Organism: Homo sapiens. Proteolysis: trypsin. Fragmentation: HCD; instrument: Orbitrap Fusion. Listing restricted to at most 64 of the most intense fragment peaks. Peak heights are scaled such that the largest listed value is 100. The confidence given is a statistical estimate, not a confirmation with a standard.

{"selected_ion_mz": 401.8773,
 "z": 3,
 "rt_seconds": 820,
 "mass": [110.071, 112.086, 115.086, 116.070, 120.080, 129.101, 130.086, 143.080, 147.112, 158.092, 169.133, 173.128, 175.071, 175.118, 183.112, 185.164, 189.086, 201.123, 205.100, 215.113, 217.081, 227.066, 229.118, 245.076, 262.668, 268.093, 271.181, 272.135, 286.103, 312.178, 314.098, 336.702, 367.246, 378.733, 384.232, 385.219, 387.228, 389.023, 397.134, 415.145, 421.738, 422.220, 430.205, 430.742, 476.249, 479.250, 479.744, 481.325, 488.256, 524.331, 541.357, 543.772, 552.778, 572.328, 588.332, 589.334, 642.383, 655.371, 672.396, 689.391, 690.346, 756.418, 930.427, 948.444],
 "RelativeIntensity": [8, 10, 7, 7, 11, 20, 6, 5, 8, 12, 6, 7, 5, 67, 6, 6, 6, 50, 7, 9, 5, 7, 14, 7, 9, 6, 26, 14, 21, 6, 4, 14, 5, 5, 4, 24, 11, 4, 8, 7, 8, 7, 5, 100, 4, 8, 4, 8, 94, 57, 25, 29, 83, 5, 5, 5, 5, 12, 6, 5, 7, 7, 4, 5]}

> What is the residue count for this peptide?
Number of residues: 10.

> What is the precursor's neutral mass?
The m/z less the proton mass (1.00728), all multiplied by 3, is 1202.610 Da.

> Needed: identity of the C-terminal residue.
R (arginine).

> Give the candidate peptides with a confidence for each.
VEDSTMPIRR [99%]

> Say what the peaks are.
y1	175.118
y4	541.357
y4(2+)	271.181
y5	672.396
y5(2+)	336.702
y6(2+)	387.228
y7(2+)	430.742
y8(2+)	488.256
y9(2+)	552.778
b2	229.118
y1-NH3	158.092
y4-NH3	524.331
y4-NH3(2+)	262.668
y5-NH3	655.371
y6-NH3	756.418
y7-H2O(2+)	421.738
y8-H2O(2+)	479.250
y8-NH3(2+)	479.744
y9-H2O(2+)	543.772
a2	201.123
internal-ST	189.086
internal-ED-CO	217.081
internal-ED-H2O	227.066
internal-ED	245.076
internal-PIR	367.246
imm. R-NH3	112.086